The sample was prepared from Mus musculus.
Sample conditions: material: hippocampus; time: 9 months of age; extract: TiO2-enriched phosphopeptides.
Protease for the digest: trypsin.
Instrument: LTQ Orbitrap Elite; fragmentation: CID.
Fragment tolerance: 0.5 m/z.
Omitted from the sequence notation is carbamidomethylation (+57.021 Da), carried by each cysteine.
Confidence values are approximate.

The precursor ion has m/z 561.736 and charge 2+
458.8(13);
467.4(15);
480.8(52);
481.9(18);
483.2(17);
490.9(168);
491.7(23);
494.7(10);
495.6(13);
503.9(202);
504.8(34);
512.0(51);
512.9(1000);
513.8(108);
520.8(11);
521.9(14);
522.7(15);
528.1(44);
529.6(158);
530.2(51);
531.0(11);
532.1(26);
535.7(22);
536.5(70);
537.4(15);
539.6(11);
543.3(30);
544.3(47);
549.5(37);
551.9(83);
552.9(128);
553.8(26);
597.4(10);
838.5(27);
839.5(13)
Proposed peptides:
1. (ac)-M(ox)NTSFT(ph)RK: 40%
2. (ac)-M(ox)NTS(ph)FTRK: 30%
3. (ac)-M(ox)NT(ph)SFTRK: 15%
The doubt is over which residue is modified.
Source protein: 2',3'-cyclic-nucleotide 3'-phosphodiesterase (Cnp, P16330)
Position in protein: 1-8
Measured neutral mass: 1121.457 Da
Assigned peaks for the first candidate: [(512.9, "precursor-H3PO4++"), (552.9, "precursor-H2O++")]